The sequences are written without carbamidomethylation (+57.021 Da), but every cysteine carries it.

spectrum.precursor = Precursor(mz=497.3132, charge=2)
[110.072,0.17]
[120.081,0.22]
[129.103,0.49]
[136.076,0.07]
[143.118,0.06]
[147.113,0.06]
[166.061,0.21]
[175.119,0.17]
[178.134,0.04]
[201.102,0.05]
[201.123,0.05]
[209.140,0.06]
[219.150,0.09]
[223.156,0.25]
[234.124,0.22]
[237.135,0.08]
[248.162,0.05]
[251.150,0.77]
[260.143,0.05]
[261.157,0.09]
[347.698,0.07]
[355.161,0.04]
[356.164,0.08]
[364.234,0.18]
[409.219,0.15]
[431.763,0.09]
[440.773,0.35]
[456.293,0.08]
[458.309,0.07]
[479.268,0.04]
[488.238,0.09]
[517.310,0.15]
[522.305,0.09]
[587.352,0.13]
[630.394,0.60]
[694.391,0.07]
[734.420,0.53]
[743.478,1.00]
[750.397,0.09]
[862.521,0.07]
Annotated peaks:
ion	m/z
y6	743.478
b2	251.150
y5	630.394
y7²⁺	440.773
a2	223.156
b3	364.234
imm. H	110.072
y1	175.119
y4	517.310
y7-H2O²⁺	431.763
y7-H2O	862.521
First choice: LHILTQLR
Confidence in the match: 0.99
Elemental formula: C45H80N14O11; Share of listed intensity explained: 53%; Bond coverage: 5 of 7; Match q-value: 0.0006; Protein's organism: Vibrio cholerae; Neutral mass: 992.612 Da

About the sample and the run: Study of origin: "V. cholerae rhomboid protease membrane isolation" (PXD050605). Biological source: Vibrio cholerae O1 biovar El Tor str. N16961. Digestion protease: trypsin. The mass spectrometer was Orbitrap Fusion Lumos.